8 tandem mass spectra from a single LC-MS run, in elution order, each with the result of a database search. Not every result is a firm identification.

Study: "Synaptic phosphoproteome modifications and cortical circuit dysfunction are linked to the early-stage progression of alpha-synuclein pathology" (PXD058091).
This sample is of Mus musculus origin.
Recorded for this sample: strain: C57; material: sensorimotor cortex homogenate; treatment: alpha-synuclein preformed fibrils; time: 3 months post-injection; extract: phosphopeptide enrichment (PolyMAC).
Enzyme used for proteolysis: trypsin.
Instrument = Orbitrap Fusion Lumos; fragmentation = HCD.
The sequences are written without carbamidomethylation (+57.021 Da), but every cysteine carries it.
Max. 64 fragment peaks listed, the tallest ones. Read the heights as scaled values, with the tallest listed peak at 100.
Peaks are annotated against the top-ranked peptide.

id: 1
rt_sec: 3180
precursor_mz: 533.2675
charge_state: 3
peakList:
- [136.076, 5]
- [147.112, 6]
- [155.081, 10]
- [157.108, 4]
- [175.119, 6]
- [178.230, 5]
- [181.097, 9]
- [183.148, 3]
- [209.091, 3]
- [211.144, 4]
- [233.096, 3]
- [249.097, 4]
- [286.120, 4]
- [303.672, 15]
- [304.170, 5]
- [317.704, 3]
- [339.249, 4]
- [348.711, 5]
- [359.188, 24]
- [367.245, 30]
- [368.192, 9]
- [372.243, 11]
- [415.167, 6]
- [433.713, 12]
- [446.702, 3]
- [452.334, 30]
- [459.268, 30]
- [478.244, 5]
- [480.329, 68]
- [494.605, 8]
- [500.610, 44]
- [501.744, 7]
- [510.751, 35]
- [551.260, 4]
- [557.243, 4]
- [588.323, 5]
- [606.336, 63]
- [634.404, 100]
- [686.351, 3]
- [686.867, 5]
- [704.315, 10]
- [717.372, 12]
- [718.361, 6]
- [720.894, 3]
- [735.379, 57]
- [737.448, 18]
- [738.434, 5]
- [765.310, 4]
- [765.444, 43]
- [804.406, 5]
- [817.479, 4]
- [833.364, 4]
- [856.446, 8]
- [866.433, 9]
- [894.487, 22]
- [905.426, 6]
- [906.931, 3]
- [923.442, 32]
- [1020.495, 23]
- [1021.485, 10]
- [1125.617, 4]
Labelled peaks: 147.112 -> y1 | 155.081 -> PG internal | 175.119 -> b3-H2O++ | 183.148 -> PI-CO internal | 211.144 -> PI internal | 286.120 -> PGM internal | 303.672 -> y5-H3PO4++ | 317.704 -> b6++ | 339.249 -> a3 | 367.245 -> b3 | 368.192 -> y6-H3PO4++ | 415.167 -> PGME internal | 433.713 -> y7-H3PO4++ | 452.334 -> a4 | 459.268 -> y4-H3PO4 | 480.329 -> b4 | 500.610 -> prec-H3PO4+++ | 510.751 -> y9-H3PO4++ | 557.243 -> y4 | 606.336 -> y5-H3PO4 | 634.404 -> b6 | 704.315 -> y5 | 735.379 -> y6-H3PO4 | 737.448 -> a7 | 765.444 -> b7 | 894.487 -> b8 | 923.442 -> y8-H3PO4 | 1020.495 -> y9-H3PO4
Putative IDs: {"RPIIPGMEFSRS(+79.97)K": "highly likely", "RPIIPGMEFS(+79.97)RSK": "less likely"}
The doubt is over which residue is modified.
Monoisotopic mass: 1596.7847 Da
Bond coverage: 7 of 12

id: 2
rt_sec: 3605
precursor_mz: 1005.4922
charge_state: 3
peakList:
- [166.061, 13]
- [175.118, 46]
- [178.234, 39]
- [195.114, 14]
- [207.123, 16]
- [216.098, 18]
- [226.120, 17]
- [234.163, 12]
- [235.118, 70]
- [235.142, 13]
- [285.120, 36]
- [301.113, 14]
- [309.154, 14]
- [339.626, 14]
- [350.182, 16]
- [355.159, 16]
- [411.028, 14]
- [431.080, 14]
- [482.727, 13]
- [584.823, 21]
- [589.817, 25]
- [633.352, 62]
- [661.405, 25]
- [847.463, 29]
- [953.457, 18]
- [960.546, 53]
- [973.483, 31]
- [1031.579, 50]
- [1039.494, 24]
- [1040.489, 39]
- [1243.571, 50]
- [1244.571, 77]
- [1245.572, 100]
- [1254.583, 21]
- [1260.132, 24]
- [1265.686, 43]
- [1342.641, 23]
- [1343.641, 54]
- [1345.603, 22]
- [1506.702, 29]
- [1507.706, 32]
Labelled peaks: 175.118 -> y1 | 216.098 -> b2 | 285.120 -> b3-H3PO4 | 584.823 -> y11++ | 633.352 -> y12++ | 661.405 -> y6 | 847.463 -> y8 | 960.546 -> y9 | 1031.579 -> y10 | 1260.132 -> y25++ | 1265.686 -> y12
Putative IDs: {"SQS(+79.97)LPHSATVTLSGTSDPHALADSALSKR": "less likely", "SQSLPHSATVTLS(+79.97)GTSDPHALADSALSKR": "less likely", "SQSLPHSATVTLSGTS(+79.97)DPHALADSALSKR": "less likely", "SQSLPHSATVTLSGT(+79.97)SDPHALADSALSKR": "less likely"}
The doubt is over which residue is modified.

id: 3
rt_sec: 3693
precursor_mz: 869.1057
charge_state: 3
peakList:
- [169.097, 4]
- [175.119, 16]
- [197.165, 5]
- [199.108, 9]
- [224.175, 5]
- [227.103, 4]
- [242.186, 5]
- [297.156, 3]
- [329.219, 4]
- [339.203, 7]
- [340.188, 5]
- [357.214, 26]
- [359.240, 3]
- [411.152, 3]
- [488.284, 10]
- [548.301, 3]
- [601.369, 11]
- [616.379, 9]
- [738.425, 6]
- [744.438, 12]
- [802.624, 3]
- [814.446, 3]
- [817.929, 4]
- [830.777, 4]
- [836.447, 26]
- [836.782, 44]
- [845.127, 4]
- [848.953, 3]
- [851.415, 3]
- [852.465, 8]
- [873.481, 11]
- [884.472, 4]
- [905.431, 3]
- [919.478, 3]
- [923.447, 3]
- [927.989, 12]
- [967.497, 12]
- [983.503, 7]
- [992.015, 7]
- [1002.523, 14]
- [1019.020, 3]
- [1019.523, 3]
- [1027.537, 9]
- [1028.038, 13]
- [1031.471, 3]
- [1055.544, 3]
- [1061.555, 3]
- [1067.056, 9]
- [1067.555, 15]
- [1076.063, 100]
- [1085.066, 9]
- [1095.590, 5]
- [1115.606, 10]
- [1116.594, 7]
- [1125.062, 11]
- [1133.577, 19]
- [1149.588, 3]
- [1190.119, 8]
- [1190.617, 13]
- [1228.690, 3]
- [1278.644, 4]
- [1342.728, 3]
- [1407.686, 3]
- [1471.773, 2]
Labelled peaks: 169.097 -> PA internal | 175.119 -> y1 | 224.175 -> b2-H2O | 242.186 -> b2 | 297.156 -> PAQ internal | 329.219 -> a3 | 339.203 -> b3-H2O | 340.188 -> b3-NH3 | 357.214 -> b3 | 359.240 -> y3 | 616.379 -> y6 | 744.438 -> y7 | 814.446 -> y14++ | 817.929 -> b15-H3PO4++ | 836.447 -> prec-H3PO4+++ | 836.782 -> prec-H3PO4+++ M+1 | 848.953 -> y15-H3PO4++ | 873.481 -> y8 | 884.472 -> y16-H3PO4++ | 927.989 -> y17-H3PO4++ | 992.015 -> y18-H3PO4++ | 1002.523 -> y9 | 1027.537 -> y19-H3PO4++ | 1028.038 -> y19-H3PO4++ M+1 | 1076.063 -> y20-H3PO4++ | 1115.606 -> y10 | 1125.062 -> y20++ | 1133.577 -> y21-H3PO4++ | 1190.119 -> y22-H3PO4++ | 1190.617 -> y22-H3PO4++ M+1 | 1228.690 -> y11 | 1342.728 -> y12 | 1471.773 -> y13
Putative IDs: {"KLDPAQSAS(+79.97)RENLLEEQGSIALR": "almost certain"}
Monoisotopic mass: 2604.2909 Da
Bond coverage: 13 of 22
From protein: Spectrin alpha chain, non-erythrocytic 1 (Sptan1, P16546)

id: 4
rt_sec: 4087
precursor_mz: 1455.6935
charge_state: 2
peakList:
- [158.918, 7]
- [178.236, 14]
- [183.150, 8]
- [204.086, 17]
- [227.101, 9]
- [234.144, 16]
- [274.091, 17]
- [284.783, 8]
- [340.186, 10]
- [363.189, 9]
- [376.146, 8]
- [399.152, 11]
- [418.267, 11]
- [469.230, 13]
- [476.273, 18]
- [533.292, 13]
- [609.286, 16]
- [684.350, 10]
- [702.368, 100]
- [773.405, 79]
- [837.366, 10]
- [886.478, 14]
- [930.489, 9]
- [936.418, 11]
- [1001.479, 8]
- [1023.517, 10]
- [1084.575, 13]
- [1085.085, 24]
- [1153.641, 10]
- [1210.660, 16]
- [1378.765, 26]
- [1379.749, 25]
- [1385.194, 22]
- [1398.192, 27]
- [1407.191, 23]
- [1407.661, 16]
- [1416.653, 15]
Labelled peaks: 227.101 -> PE internal | 234.144 -> y2 | 340.186 -> PEL internal | 363.189 -> y3 | 469.230 -> PELE internal | 476.273 -> y4 | 684.350 -> y6-H2O | 702.368 -> y6 | 773.405 -> y7 | 886.478 -> y8 | 1084.575 -> y21++ | 1085.085 -> y21++ M+1 | 1153.641 -> y11 | 1210.660 -> y12 | 1378.765 -> y14
Putative IDs: {"SEEETS(+79.97)PLVTHQNPAGPVAIAPELESK": "about even", "S(+79.97)EEETSPLVTHQNPAGPVAIAPELESK": "less likely", "SEEET(+79.97)SPLVTHQNPAGPVAIAPELESK": "less likely"}
The doubt is over which residue is modified.
From protein: Neutral amino acid transporter A (Slc1a4, O35874)

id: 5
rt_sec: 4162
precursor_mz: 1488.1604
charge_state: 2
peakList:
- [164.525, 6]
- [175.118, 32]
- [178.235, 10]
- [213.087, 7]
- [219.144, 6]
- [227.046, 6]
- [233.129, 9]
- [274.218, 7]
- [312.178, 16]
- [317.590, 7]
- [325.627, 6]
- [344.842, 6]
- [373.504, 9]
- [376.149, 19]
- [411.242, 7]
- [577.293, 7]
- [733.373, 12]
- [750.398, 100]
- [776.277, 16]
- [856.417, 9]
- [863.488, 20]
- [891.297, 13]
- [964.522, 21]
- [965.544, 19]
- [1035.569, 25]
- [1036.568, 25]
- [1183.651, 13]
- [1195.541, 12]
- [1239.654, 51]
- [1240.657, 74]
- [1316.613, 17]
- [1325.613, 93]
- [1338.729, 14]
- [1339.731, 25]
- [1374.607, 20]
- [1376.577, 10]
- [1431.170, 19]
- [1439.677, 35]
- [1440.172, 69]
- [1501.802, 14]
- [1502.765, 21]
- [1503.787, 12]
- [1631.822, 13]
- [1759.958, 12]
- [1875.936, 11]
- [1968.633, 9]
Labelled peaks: 175.118 -> y1 | 312.178 -> y2 | 376.149 -> DPY internal | 411.242 -> y3 | 733.373 -> y6-NH3 | 750.398 -> y6 | 863.488 -> y7 | 964.522 -> y8 | 1035.569 -> y9 | 1036.568 -> y9 M+1 | 1239.654 -> y11 | 1240.657 -> y11 M+1 | 1338.729 -> y12 | 1501.802 -> y13
Putative IDs: {"LDPYDS(+79.97)SEDDKEYVGFATLPNQVHR": "about even", "LDPYDSS(+79.97)EDDKEYVGFATLPNQVHR": "less likely", "LDPY(+79.97)DSSEDDKEYVGFATLPNQVHR": "less likely"}
The doubt is over which residue is modified.
From protein: Septin-4 (Septin4, P28661)

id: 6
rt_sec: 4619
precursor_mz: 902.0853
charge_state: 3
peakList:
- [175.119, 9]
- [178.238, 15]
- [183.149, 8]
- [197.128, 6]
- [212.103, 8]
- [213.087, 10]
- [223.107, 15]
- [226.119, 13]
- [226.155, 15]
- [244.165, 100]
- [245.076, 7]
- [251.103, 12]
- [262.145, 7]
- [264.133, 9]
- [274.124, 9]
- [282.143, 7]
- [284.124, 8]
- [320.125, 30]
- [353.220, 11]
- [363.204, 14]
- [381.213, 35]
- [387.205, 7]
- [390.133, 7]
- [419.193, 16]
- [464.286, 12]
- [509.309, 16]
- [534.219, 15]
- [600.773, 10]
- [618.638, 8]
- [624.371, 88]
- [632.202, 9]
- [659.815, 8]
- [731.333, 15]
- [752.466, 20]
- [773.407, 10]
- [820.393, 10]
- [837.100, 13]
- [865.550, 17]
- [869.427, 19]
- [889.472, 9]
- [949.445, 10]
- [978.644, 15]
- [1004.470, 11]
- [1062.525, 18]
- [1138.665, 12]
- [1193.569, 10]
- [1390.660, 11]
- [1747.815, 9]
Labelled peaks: 197.128 -> VP internal | 223.107 -> a2 | 226.119 -> PQ internal | 226.155 -> y2-H2O | 244.165 -> y2 | 245.076 -> DE internal | 251.103 -> b2 | 264.133 -> PPS-H2O internal | 274.124 -> LC internal | 282.143 -> PPS internal | 320.125 -> b3-H3PO4 | 381.213 -> PPSV internal | 387.205 -> LCL internal | 419.193 -> b4-H3PO4 | 509.309 -> y5-H2O | 534.219 -> b5-H3PO4 | 624.371 -> y6 | 632.202 -> b5 | 752.466 -> y7 | 865.550 -> y8 | 869.427 -> prec-H3PO4+++ | 889.472 -> y16++ | 1138.665 -> y10
Putative IDs: {"SYS(+79.97)VDKS(+79.97)PQDEGLCLLKPPSVPK": "highly likely"}
Monoisotopic mass: 2703.2268 Da
Bond coverage: 8 of 22
From protein: [F-actin]-monooxygenase MICAL3 (Mical3, Q8CJ19)

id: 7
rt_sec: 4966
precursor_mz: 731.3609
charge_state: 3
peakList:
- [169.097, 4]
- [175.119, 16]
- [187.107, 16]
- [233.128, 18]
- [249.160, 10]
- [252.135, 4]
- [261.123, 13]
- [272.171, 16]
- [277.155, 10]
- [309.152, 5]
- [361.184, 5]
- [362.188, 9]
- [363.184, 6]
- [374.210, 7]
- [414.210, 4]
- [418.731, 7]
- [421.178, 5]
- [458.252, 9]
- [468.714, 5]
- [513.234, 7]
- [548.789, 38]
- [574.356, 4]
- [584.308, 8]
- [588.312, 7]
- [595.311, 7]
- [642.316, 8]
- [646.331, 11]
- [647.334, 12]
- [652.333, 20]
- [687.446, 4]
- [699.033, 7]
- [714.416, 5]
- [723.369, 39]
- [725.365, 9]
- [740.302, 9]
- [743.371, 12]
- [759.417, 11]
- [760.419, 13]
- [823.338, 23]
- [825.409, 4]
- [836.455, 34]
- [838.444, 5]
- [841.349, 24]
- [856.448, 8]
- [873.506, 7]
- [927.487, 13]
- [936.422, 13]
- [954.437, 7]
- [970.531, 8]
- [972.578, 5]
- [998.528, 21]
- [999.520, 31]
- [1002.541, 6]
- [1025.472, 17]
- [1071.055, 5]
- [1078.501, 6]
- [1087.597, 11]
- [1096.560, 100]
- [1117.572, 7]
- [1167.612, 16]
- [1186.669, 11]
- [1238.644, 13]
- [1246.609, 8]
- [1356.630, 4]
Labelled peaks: 169.097 -> AP internal | 175.119 -> y1 | 233.128 -> PY-CO internal | 249.160 -> YL-CO internal | 261.123 -> PY internal | 272.171 -> y2 | 277.155 -> YL internal | 362.188 -> y6++ | 374.210 -> PYL internal | 414.210 -> b4-H3PO4 | 418.731 -> y7++ | 421.178 -> b7++ | 458.252 -> y3 | 468.714 -> b8-H2O++ | 513.234 -> b9++ | 548.789 -> y9++ | 584.308 -> y10++ | 595.311 -> y4 | 642.316 -> b6-H3PO4 | 652.333 -> y5 | 723.369 -> y6 | 725.365 -> prec-H2O+++ | 740.302 -> b6 | 743.371 -> b7-H3PO4 | 823.338 -> b7-H2O | 836.455 -> y7 | 841.349 -> b7 | 856.448 -> b8-H3PO4 | 927.487 -> b9-H3PO4 | 936.422 -> b8-H2O | 954.437 -> b8 | 998.528 -> b10-H3PO4 | 999.520 -> y8 | 1025.472 -> b9 | 1078.501 -> b10-H2O | 1096.560 -> y9 | 1167.612 -> y10 | 1238.644 -> y11 | 1356.630 -> b12
Putative IDs: {"RTSS(+79.97)LDTLAAPYLAGHWPR": "about even", "RTS(+79.97)SLDTLAAPYLAGHWPR": "less likely", "RT(+79.97)SSLDTLAAPYLAGHWPR": "less likely"}
The doubt is over which residue is modified.
From protein: Protein FAM117B (Fam117b, Q3U3E2)

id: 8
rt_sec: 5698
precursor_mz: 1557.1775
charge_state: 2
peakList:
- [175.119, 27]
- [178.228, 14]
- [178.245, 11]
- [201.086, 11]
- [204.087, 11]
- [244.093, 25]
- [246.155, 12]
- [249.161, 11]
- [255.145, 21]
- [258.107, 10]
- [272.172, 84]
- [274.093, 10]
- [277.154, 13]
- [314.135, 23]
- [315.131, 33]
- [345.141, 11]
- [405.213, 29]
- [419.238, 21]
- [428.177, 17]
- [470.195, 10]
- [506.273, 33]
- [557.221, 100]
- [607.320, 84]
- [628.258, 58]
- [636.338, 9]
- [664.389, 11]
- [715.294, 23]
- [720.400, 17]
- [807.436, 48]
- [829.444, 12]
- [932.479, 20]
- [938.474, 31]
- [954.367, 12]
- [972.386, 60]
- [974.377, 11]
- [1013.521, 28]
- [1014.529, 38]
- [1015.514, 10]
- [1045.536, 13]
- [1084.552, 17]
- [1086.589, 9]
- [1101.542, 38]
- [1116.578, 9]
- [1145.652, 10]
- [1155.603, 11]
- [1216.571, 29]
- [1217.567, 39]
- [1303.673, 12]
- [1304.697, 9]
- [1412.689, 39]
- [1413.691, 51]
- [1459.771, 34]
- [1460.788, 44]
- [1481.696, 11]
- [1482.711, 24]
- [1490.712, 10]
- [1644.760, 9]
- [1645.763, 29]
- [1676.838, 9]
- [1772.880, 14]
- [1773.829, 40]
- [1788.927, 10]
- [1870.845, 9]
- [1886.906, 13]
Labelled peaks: 175.119 -> y1 | 201.086 -> AE internal | 244.093 -> EN internal | 255.145 -> y2-NH3 | 258.107 -> QE internal | 272.172 -> y2 | 314.135 -> b3 | 315.131 -> AEN internal | 345.141 -> SQE internal | 405.213 -> LGAY internal | 419.238 -> y3 | 428.177 -> b4 | 506.273 -> y4 | 557.221 -> b5 | 607.320 -> y5 | 628.258 -> b6 | 715.294 -> b7 | 720.400 -> y6 | 807.436 -> y7 | 938.474 -> y8 | 972.386 -> b9 | 1101.542 -> y9 | 1216.571 -> y10 | 1217.567 -> y10 M+1 | 1412.689 -> y12 | 1413.691 -> y12 M+1 | 1481.696 -> y13-H3PO4 | 1644.760 -> y14-H3PO4
Putative IDs: {"(+42.01)-AAENEASQESALGAYS(+79.97)PVDYMSITSFPR": "highly likely"}
Monoisotopic mass: 3112.3373 Da
Bond coverage: 17 of 27
From protein: Glutathione hydrolase 7 (Ggt7, Q99JP7)